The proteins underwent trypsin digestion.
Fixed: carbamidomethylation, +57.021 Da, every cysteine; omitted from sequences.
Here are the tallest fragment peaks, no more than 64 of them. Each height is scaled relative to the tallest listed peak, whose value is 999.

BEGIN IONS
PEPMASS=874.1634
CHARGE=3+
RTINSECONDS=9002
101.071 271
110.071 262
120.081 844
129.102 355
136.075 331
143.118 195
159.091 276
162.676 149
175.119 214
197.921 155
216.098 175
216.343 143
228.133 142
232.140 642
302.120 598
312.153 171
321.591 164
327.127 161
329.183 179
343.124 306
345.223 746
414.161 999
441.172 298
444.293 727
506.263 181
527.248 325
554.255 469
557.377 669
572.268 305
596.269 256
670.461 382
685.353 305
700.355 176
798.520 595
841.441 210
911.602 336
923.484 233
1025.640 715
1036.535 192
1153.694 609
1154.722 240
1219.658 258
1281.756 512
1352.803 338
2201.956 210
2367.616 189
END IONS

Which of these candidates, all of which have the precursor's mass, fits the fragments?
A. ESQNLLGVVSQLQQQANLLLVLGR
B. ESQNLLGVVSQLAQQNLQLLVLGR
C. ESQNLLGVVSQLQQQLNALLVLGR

B, sequence ESQNLLGVVSQLAQQNLQLLVLGR. The counts of b and y ions that match are 10 for A, 15 for B and 10 for C.

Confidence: 99%
Matched peaks: 175.119: y1 | 232.140: y2 | 345.223: y3 | 444.293: y4 | 557.377: y5 | 670.461: y6 | 798.520: y7 | 911.602: y8 | 1025.640: y9 | 1153.694: y10 | 1281.756: y11 | 1352.803: y12 | 572.268: b5 | 685.353: b6 | 841.441: b8 | 327.127: b3-H2O | 441.172: b4-H2O | 554.255: b5-H2O | 923.484: b9-NH3 | 216.098: internal SQ | 228.133: internal NL | 329.183: internal SQL | 101.071: immonium Q